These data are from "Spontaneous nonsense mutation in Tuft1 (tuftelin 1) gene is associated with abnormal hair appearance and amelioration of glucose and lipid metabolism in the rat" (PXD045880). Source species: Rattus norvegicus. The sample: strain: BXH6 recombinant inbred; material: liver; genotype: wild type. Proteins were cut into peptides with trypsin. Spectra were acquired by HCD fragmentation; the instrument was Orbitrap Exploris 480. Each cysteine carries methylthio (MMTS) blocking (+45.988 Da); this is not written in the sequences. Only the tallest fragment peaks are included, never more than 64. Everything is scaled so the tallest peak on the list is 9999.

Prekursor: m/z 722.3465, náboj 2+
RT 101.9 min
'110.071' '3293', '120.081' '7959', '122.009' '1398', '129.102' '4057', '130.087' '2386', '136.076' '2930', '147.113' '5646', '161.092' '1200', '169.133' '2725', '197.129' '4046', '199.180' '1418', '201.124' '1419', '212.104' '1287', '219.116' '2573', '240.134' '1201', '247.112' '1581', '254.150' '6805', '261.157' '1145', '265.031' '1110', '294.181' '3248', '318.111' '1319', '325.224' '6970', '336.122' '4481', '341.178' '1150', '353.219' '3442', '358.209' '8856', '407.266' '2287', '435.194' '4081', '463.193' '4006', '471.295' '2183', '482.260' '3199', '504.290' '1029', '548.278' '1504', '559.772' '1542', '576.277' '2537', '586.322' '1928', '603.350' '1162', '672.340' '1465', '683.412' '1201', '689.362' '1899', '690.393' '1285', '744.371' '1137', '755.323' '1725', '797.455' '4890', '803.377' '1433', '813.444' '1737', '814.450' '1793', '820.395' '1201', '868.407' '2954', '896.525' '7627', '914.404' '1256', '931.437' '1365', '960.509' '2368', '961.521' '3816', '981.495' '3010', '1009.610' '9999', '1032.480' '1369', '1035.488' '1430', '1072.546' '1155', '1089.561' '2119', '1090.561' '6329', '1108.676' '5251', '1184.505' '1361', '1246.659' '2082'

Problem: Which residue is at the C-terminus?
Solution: Lysine, written K.

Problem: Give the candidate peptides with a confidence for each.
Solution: {"[-17.0265]-QDVHLLMTNCIK": "99%"}

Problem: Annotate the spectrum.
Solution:
- y1, 147.113
- y6, 755.323
- y7, 868.407
- y8, 981.495
- y9++, 559.772
- b4, 463.193
- b5, 576.277
- b6, 689.362
- b7, 820.395
- b9, 1035.488
- y1-H2O, 129.102
- y1-NH3, 130.087
- b6-NH3, 672.340
- b7-NH3, 803.377
- imm(H), 110.071
Looks chimeric with: TSM[+15.9949]VLVNYLLFK (2+, m/z 722.41): y2 294.181, b3 336.122, y3 407.266, b5 548.278, y5 683.412, y6 797.455, y7 896.525, y8 1009.610, y9 1108.676